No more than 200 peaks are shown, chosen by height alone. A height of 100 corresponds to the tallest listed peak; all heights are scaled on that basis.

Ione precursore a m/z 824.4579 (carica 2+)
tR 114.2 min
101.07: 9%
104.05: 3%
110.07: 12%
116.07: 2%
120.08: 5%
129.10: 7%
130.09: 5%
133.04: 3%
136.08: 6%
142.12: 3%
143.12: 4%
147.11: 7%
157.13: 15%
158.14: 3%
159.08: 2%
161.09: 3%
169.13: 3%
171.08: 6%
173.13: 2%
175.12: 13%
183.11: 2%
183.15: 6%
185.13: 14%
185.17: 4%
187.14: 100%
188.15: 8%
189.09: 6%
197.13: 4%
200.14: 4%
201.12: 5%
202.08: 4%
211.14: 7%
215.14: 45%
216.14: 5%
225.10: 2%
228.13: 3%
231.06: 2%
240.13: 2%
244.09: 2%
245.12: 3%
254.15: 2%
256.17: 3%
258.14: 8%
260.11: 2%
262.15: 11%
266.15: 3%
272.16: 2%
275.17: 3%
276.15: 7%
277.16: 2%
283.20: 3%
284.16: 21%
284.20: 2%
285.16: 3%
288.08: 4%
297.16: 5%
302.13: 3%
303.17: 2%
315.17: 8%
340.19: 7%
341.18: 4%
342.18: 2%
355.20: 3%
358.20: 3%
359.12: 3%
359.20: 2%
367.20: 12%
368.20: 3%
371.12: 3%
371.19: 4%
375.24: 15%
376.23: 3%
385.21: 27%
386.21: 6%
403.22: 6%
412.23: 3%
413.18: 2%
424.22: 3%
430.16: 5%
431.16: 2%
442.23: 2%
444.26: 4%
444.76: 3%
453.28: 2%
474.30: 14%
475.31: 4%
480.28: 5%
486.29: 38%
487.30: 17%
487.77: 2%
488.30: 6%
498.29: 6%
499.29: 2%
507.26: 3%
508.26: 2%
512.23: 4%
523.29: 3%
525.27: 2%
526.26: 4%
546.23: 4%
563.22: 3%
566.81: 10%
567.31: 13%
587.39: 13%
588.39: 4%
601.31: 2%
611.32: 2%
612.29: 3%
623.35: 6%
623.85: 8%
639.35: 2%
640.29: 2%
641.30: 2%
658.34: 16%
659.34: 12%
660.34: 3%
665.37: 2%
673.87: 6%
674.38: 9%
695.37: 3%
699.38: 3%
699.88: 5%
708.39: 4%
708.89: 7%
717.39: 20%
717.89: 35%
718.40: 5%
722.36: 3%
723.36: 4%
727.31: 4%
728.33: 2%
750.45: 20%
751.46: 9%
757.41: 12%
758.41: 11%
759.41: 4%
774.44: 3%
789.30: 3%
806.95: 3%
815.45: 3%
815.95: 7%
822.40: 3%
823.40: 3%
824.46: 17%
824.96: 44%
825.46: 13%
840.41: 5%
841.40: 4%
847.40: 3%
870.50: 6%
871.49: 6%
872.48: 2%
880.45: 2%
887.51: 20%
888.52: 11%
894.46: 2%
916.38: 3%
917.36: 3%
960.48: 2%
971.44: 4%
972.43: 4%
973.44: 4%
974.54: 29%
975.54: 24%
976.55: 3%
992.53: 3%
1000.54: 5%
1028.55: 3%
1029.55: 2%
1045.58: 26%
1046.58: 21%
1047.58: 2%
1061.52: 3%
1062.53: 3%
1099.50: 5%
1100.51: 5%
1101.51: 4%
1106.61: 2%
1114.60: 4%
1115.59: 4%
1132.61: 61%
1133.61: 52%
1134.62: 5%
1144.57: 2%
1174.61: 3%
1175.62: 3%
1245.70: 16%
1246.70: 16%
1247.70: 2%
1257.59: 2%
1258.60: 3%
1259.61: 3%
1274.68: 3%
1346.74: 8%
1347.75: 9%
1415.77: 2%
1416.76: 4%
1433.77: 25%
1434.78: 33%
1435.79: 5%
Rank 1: TISTLSASHYIVISR
Certainty: 99%
PTMs: none
Monoisotopic mass: 1646.8992 Da
Explained intensity: 62%
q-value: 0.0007
Neutral mass: 1646.901 Da
Fragment assignments: 110.07 [imm H], 136.08 [imm Y], 159.08 [int. SA], 161.09 [int. ST-CO], 171.08 [int. ST-H2O], 173.13 [int. IS-CO], 175.12 [y1], 183.11 [int. IS-H2O], 187.14 [a2], 188.15 [a2+i], 189.09 [int. ST], 197.13 [b2-H2O], 201.12 [int. IS], 215.14 [b2], 216.14 [b2+i], 225.10 [int. SH], 245.12 [y2-NH3], 254.15 [int. LSA-H2O], 262.15 [y2], 272.16 [int. LSA], 284.16 [b3-H2O], 285.16 [b3-H2O+i], 358.20 [y3-NH3], 359.20 [int. LSAS], 375.24 [y3], 385.21 [b4-H2O], 386.21 [b4-H2O+i], 403.22 [b4], 444.26 [y7(2+)], 444.76 [y7(2+)+i], 474.30 [y4], 475.31 [y4+i], 487.77 [y8(2+)], 498.29 [b5-H2O], 523.29 [y9(2+)], 566.81 [y10(2+)], 567.31 [y10(2+)+i], 587.39 [y5], 588.39 [y5+i], 623.35 [y11(2+)], 623.85 [y11(2+)+i], 673.87 [y12(2+)], 674.38 [b7], 708.39 [y13-H2O(2+)], 717.39 [y13(2+)], 717.89 [y13(2+)+i], 718.40 [y13(2+)+2i], 750.45 [y6], 751.46 [y6+i], 815.45 [parent-H2O(2+)], 815.95 [parent-NH3(2+)], 824.46 [parent(2+)], 880.45 [b9-H2O], 887.51 [y7], 888.52 [y7+i], 974.54 [y8], 975.54 [y8+i], 976.55 [y8+2i], 1028.55 [y9-NH3], 1045.58 [y9], 1046.58 [y9+i], 1047.58 [y9+2i], 1061.52 [b10], 1062.53 [b10+i], 1114.60 [y10-H2O], 1115.59 [y10-NH3], 1132.61 [y10], 1133.61 [y10+i], 1134.62 [y10+2i], 1174.61 [b11], 1175.62 [b11+i], 1245.70 [y11], 1246.70 [y11+i], 1247.70 [y11+2i], 1346.74 [y12], 1347.75 [y12+i], 1415.77 [y13-H2O], 1416.76 [y13-NH3], 1433.77 [y13], 1434.78 [y13+i], 1435.79 [y13+2i]

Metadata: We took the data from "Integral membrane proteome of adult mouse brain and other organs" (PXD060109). The biological material was derived from Mus musculus. Sample details: genotype: wild type; material: kidney; extract: integral membrane fraction (carbonate-extracted); time: adult. The protein sample was treated with trypsin for digestion.